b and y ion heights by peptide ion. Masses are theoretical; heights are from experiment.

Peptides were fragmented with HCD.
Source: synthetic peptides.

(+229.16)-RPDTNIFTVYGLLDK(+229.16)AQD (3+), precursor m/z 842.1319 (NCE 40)
262.103   0.032 "y2"
299.679   0.714 "b3^2+"
350.203   0.032 "b4^2+"
386.271   0.238 "b1"
407.224   0.984 "b5^2+"
463.766   0.667 "b6^2+"
537.301   1.000 "b7^2+"
587.825   0.984 "b8^2+"
598.351   0.333 "b3"
637.359   0.333 "b9^2+"
690.398   0.698 "y4"
718.890   0.095 "b10^2+"
747.401   0.222 "b11^2+"
805.425   0.571 "y5"
813.442   0.397 "b5"
918.509   0.381 "y6"
926.526   0.254 "b6"
1031.593   0.111 "y7"
1073.594   0.143 "b7"
1088.615   0.397 "y8"
1174.642   0.159 "b8"
1251.678   0.206 "y9"
1273.710   0.063 "b9"
1436.774   0.032 "b10"
1493.795   0.063 "b11"

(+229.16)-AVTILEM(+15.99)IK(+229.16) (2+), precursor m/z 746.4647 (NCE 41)
301.207   0.950 "b1"
376.276   0.660 "y1"
400.276   0.660 "b2"
489.360   0.280 "y2"
501.323   1.000 "b3"
614.407   0.710 "b4"
636.395   0.050 "y3"
727.492   0.510 "b5"
765.438   0.010 "y4"
856.534   0.500 "b6"
878.522   0.050 "y5"
1003.570   0.020 "b7"

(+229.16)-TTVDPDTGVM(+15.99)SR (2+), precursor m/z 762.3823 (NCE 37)
175.119   0.100 "y1"
262.151   0.050 "y2"
331.218   0.130 "b1"
432.266   0.140 "b2"
531.334   0.110 "b3"
646.361   1.000 "b4"
666.324   0.090 "y6"
743.414   0.010 "b5"
858.441   0.170 "b6"
878.404   0.140 "y8"
959.488   0.020 "b7"
1016.510   0.070 "b8"
1115.578   0.030 "b9"

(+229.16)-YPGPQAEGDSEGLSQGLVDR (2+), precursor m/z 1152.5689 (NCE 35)
175.119   0.360 "y1"
290.146   0.060 "y2"
389.214   0.050 "y3"
393.234   1.000 "b1"
490.286   0.060 "b2"
502.298   0.030 "y4"
547.308   0.140 "b3"
559.320   0.100 "y5"
687.378   0.060 "y6"
772.419   0.090 "b5"
774.410   0.130 "y7"
843.456   0.070 "b6"
879.419   0.090 "y17^2+"
887.495   0.040 "y8"
907.929   0.020 "y18^2+"
944.516   0.360 "y9"
956.456   0.430 "y19^2+"
972.499   0.090 "b7"
1029.520   0.020 "b8"
1073.559   0.080 "y10"
1144.547   0.220 "b9"
1160.591   0.750 "y11"
1231.579   0.020 "b10"
1275.618   0.070 "y12"
1332.639   0.380 "y13"
1360.622   0.060 "b11"
1417.643   0.040 "b12"
1461.682   0.190 "y14"
1530.727   0.030 "b13"
1532.719   0.210 "y15"
1660.777   0.030 "y16"
1757.830   0.090 "y17"
1814.852   0.090 "y18"
1911.904   0.480 "y19"

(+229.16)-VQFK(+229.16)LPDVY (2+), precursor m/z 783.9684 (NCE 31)
329.239   0.110 "b1"
457.297   0.060 "b2"
481.315   0.110 "b4^2+"
493.229   0.040 "y4"
537.857   0.240 "b5^2+"
604.366   0.030 "b3"
606.313   0.010 "y5"
643.897   1.000 "b7^2+"
693.431   0.210 "b8^2+"
961.624   0.040 "b4"
963.571   0.030 "y6"
1074.708   0.050 "b5"
1110.640   0.030 "y7"
1238.698   0.060 "y8"

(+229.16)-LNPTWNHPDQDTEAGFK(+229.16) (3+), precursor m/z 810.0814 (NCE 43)
343.254   0.480 "b1"
376.276   0.430 "y1"
457.297   1.000 "b2"
523.344   0.160 "y2"
546.793   0.030 "b7^2+"
554.350   0.100 "b3"
580.366   0.440 "y3"
651.403   0.380 "y4"
652.833   0.030 "b9^2+"
655.398   0.470 "b4"
774.376   0.010 "b11^2+"
780.445   0.130 "y5"
841.477   0.150 "b5"
881.493   0.150 "y6"
955.520   0.330 "b6"
996.520   0.070 "y7"
1092.579   0.030 "b7"
1124.578   0.040 "y8"
1239.605   0.030 "y9"
1336.658   0.060 "y10"

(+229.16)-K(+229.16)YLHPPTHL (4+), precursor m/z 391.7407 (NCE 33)
132.102   0.110 "y1"
234.134   0.010 "y4^2+"
269.161   0.270 "y2"
282.661   0.360 "y5^2+"
294.218   0.120 "b1^2+"
334.216   0.040 "b4^3+"
370.208   0.080 "y3"
375.749   0.620 "b2^2+"
432.291   1.000 "b3^2+"
432.601   0.050 "b7^3+"
467.261   0.320 "y4"
500.821   0.680 "b4^2+"
549.347   0.030 "b5^2+"
564.314   0.280 "y5"
587.428   0.040 "b1"
648.397   0.040 "b7^2+"
750.491   0.040 "b2"
863.576   0.080 "b3"
1000.634   0.020 "b4"

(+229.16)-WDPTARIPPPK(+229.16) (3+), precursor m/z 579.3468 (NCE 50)
237.168   0.050 "y2^2+"
285.694   0.070 "y3^2+"
334.221   0.010 "y4^2+"
376.276   0.610 "y1"
416.250   0.240 "b1"
473.328   0.670 "y2"
478.761   0.050 "b6^2+"
531.276   1.000 "b2"
570.381   0.380 "y3"
603.382   0.020 "y9^2+"
628.329   0.050 "b3"
667.434   0.140 "y4"
729.377   0.100 "b4"
800.414   0.070 "b5"

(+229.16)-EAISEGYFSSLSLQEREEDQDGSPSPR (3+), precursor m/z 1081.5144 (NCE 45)
175.119   0.270 "y1"
272.172   0.210 "y2"
359.213   0.930 "b1"
430.250   0.970 "b2"
456.257   0.210 "y4"
543.334   0.410 "b3"
600.310   1.000 "y6"
630.366   0.260 "b4"
715.337   0.070 "y7"
759.409   0.220 "b5"
816.430   0.640 "b6"
843.396   0.310 "y8"
958.422   0.080 "y9"
979.493   0.330 "b7"
1087.465   0.050 "y10"
1126.562   0.070 "b8"
1200.574   0.040 "b19^2+"
1213.594   0.050 "b9"
1216.508   0.060 "y11"
1300.626   0.030 "b10"

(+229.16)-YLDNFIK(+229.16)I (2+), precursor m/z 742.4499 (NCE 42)
393.234   0.700 "b1"
489.360   0.550 "y2"
506.318   0.220 "b2"
602.444   0.240 "y3"
621.345   1.000 "b3"
735.387   0.540 "b4"
749.512   0.100 "y4"
863.555   0.190 "y5"
882.456   0.490 "b5"
978.582   0.130 "y6"
995.540   0.240 "b6"

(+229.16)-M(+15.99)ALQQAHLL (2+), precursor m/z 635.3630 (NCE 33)
245.186   0.060 "y2"
382.245   0.270 "y3"
448.243   0.040 "b2"
453.282   0.050 "y4"
513.274   1.000 "b7^2+"
561.327   0.130 "b3"
569.816   0.260 "b8^2+"
581.341   0.020 "y5"
689.385   0.100 "b4"
817.444   0.130 "b5"
888.481   0.410 "b6"
893.520   0.010 "y8"

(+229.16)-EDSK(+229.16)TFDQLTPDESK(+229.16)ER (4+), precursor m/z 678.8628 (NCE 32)
175.119   0.286 "y1"
374.729   0.143 "y4^2+"
439.251   1.000 "y5^2+"
474.240   0.286 "b2"
545.291   0.143 "y7^2+"
641.340   0.571 "b7^2+"
705.369   0.286 "b8^2+"
716.386   0.286 "y10^2+"
747.071   0.143 "y15^3+"
761.911   0.143 "b9^2+"
812.435   0.143 "b10^2+"
846.777   0.143 "b16^3+"
918.475   0.143 "b12^2+"

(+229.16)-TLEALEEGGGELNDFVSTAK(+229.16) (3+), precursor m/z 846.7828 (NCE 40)
331.218   0.140 "b1"
376.276   1.000 "y1"
444.302   0.180 "b2"
447.313   0.380 "y2"
548.361   0.270 "y3"
573.345   0.490 "b3"
635.393   0.890 "y4"
644.382   0.740 "b4"
734.461   0.370 "y5"
757.466   0.610 "b5"
881.529   0.120 "y6"
886.508   0.520 "b6"
996.556   0.110 "y7"
1015.551   0.240 "b7"
1072.572   0.090 "b8"
1110.599   0.090 "y8"
1129.594   0.140 "b9"
1186.615   0.120 "b10"
1315.658   0.130 "b11"

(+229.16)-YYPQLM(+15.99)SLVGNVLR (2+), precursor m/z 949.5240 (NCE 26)
175.119   0.200 "y1"
393.234   0.500 "b1"
556.297   1.000 "b2"
753.411   0.200 "y13^2+"
1342.751   0.600 "y12"
1505.814   0.200 "y13"